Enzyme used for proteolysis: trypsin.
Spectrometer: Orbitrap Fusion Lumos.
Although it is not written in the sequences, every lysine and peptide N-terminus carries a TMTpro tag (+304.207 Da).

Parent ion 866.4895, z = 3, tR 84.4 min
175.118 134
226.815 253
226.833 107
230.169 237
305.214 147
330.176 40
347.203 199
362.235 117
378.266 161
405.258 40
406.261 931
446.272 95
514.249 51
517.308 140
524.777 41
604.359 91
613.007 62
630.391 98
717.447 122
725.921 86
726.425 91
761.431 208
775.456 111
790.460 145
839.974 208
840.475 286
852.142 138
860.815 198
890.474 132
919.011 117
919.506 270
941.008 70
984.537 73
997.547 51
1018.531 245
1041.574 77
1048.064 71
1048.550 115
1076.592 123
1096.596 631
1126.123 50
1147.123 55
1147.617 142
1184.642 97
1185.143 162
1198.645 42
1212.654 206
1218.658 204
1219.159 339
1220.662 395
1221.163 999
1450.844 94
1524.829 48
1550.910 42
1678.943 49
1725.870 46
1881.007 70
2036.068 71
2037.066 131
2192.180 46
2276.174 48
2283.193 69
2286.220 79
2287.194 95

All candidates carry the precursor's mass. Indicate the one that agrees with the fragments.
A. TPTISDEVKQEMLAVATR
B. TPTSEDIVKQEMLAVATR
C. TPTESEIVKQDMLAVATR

Answer: A

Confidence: high, 99%
Peak labels:
175.12,y1
305.21,intact tag
330.18,y3-NH3
347.20,y3
378.27,a1
406.26,b1
446.27,y4
514.25,int. PTISD
517.31,y5
604.36,b3
630.39,y6
717.45,b4
725.92,y10(2+)
726.43,y10(2+) iso1
761.43,y7
775.46,y11(2+)
790.46,b9(2+)
839.97,y12(2+)
840.48,y12(2+) iso1
860.82,prec-NH3(3+)
890.47,y8
919.01,b11(2+)
919.51,b6
941.01,y14(2+)
984.54,b12(2+)
997.55,y15(2+)
1018.53,y9
1048.06,y16(2+)
1048.55,b7
1076.59,b14(2+)
1096.60,y17(2+)
1126.12,b15(2+)
1147.62,b8
1450.84,y10
1678.94,y12
1881.01,y14
2192.18,y17